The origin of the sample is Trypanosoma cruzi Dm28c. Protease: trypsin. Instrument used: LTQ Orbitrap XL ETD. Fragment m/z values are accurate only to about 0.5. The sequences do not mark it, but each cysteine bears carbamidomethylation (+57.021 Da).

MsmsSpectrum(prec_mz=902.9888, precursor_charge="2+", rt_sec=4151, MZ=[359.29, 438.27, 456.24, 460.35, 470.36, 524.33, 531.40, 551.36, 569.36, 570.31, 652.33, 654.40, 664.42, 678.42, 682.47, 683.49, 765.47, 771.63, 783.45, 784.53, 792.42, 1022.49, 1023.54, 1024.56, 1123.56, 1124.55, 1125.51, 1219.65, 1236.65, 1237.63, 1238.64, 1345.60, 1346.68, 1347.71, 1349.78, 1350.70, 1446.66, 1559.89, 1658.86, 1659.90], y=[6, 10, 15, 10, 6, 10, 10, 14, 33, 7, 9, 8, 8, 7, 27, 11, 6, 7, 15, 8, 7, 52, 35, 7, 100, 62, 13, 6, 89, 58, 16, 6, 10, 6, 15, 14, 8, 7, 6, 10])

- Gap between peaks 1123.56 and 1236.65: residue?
  Observed 113.09, residue mass 113.08, matched to leucine or isoleucine (L/I).

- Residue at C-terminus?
  Lysine, K.

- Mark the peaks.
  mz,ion
359.29,y(3)
460.35,y(4)
531.40,y(5)
678.42,y(6)
792.42,y(7)
1022.49,y(9)
1123.56,y(10)
1236.65,y(11)
1349.78,y(12)
456.24,b(5)
569.36,b(6)
682.47,b(7)
783.45,b(8)
1345.60,b(13)
1446.66,b(14)
1658.86,b(16)
1219.65,y(11)-17
438.27,b(5)-18
551.36,b(6)-18
664.42,b(7)-18
765.47,b(8)-18
654.40,a(7)
570.31,b(6)+i
683.49,b(7)+i
784.53,b(8)+i
1023.54,y(9)+i
1124.55,y(10)+i
1237.63,y(11)+i
1350.70,y(12)+i

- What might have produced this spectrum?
  GVADLIITDDNFATIVK
ID confidence: 99%

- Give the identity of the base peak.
  The peak at m/z 1123.56 is y(10): the last 10 residues (TDDNFATIVK), charge 1+.

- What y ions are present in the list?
  y3, y4, y5, y6, y7, y9, y10, y11 and y12.

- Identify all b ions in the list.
  b5, b6, b7, b8, b13, b14 and b16.